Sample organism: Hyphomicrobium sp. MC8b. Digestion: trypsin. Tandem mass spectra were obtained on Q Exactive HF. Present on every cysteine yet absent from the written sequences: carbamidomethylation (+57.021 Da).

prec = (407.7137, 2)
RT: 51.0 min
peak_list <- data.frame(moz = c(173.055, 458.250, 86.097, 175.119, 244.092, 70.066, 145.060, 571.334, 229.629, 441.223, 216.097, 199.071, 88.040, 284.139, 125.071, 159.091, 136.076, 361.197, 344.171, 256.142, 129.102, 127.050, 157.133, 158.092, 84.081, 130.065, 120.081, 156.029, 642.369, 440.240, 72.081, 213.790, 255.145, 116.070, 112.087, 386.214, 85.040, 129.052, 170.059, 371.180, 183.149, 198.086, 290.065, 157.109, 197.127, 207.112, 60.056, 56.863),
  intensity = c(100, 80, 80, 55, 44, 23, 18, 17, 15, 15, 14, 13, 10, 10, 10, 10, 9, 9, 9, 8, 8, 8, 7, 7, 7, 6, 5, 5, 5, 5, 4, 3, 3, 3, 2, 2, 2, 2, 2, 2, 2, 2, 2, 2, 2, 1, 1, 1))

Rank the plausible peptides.
1. DGALPWR, confident

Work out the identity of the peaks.
- y1, 175.119
- y2, 361.197
- y3, 458.250
- y4, 571.334
- y5, 642.369
- b2, 173.055
- b3, 244.092
- y1-H2O, 157.109
- y1-NH3, 158.092
- y2-NH3, 344.171
- y3-H2O, 440.240
- y3-NH3, 441.223
- a1, 88.040
- a2, 145.060
- a3, 216.097
- int(PW-CO), 256.142
- int(PW), 284.139
- immonium P, 70.066
- immonium L/I, 86.097
- immonium R-NH3, 112.087
- immonium W, 159.091

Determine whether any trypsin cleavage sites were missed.
No, none.

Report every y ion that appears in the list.
y1, y2, y3, y4 and y5.